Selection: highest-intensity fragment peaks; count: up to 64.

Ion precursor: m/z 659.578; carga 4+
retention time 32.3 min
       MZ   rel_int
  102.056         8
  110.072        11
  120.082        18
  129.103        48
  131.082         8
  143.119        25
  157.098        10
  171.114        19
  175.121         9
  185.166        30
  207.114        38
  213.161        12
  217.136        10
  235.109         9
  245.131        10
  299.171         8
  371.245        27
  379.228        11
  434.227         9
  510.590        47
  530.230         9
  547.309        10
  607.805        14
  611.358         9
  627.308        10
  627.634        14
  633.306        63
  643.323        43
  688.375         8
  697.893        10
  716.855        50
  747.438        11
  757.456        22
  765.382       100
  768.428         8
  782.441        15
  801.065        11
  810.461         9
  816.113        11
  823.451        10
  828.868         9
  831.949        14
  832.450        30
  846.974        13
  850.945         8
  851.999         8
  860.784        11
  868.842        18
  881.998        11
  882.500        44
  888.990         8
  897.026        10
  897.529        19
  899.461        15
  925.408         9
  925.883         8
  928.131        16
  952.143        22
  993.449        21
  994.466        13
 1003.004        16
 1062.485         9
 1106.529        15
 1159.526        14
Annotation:
mz,ion
175.121,y1 +R
371.245,y3 +VP
607.805,y10(2+)
643.323,y11(2+) +A
716.855,y12(2+) +F
765.382,y13(2+) +P
510.590,y13(3+)
1003.004,y18(2+)
801.065,y22(3+)
235.109,b2 +SF
993.449,b10
1106.529,b11 +L
207.114,a2
110.072,Imm-H
120.082,Imm-F
Suggested sequence: SFTTGHTGFGLPFASWPDRSDVPR (fairly confident, 90%)
Theoretical neutral mass: 2634.2615 Da | Backbone bonds with an ion: 9 of 23 | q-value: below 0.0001 | Protein: Threonine synthase (DEACI_0848, A0A8S0XAP4) | Location: 281-304 | Measured neutral mass: 2634.283 Da | Order not shown by the fragments: S1-F2, T3-H6, T7-G10, S15-D21, V22-P23

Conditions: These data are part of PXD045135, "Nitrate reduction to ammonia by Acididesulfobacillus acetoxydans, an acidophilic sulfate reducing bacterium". The sample material stems from Acididesulfobacillus acetoxydans. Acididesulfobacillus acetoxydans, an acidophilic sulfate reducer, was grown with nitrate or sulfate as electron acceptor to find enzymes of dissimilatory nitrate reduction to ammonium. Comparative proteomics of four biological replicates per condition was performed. The sample: strain: DSM 29876; material: cells; medium: anoxic basal medium with glycerol and yeast extract; time: mid-exponential phase; treatment: sulfate as electron acceptor (20 mM sulfate). Enzyme: trypsin. Fragment spectra were generated by HCD and measured on Orbitrap Exploris 480.